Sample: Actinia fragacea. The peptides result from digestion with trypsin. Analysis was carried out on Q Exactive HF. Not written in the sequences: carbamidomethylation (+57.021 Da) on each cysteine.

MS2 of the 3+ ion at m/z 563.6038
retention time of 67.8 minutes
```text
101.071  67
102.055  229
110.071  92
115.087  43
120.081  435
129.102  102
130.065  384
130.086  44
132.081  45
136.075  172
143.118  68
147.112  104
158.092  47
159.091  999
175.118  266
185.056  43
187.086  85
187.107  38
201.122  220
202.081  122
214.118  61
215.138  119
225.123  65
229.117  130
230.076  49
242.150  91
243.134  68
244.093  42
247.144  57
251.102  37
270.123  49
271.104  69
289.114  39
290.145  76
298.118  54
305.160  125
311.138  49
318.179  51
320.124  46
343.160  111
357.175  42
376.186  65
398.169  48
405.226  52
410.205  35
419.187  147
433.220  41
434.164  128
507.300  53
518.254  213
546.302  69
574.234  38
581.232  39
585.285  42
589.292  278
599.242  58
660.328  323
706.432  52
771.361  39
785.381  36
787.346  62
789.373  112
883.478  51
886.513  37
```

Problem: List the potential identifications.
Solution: VNELESDLEAAVEDR (0.99)

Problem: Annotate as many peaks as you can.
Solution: y1 = 175.118; y2 = 290.145; y3 = 419.187; y4 = 518.254; y5 = 589.292; y6 = 660.328; y7 = 789.373; b2 = 214.118; b3 = 343.160; b5 = 585.285; b7 = 787.346; y1-NH3 = 158.092; y7-H2O = 771.361; int(AAV) = 242.150; int(NEL) = 357.175; immonium E = 102.055